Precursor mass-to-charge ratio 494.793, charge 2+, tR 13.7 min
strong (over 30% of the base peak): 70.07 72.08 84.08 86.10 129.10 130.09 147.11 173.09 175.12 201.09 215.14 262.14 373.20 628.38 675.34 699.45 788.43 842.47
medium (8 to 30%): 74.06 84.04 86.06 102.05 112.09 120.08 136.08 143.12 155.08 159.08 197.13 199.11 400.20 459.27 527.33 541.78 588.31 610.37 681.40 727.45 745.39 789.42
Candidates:
- RVSLATVDK: 0.99
Elemental formula: C42H77N13O14; Monoisotopic mass: 987.5713 Da; Matched intensity: 51%; Backbone bonds with an ion: 4 of 8; Protein: Selenoprotein P (SELENOP, P49908); Protein positions: 188-196; Organism: Homo sapiens; Observed mass: 987.571 Da; Residues whose order the peaks leave open: R1-A5
Ions assigned: y1+ at 147.11 | y2+ at 262.14 | b5+ at 527.33 | b6+ at 628.38 | b7+ at 727.45 | b8+ at 842.47 | y1-H2O+ at 129.10 | y1-NH3+ at 130.09 | b6-H2O+ at 610.37 | a7+ at 699.45 | Imm-V at 72.08 | Imm-T at 74.06 | Imm-K-NH3 at 84.08 | Imm-L/I at 86.10 | Imm-R-NH3 at 112.09

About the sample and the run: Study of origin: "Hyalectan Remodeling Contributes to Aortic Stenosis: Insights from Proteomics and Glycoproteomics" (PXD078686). This sample is of Homo sapiens origin. Recorded for this sample: material: aortic valve leaflet; extract: 4 M guanidine hydrochloride extract (core matrisome), deglycosylated. Peptides were generated by digestion with trypsin. The measurements used Q Exactive HF as the mass spectrometer and HCD for fragmentation.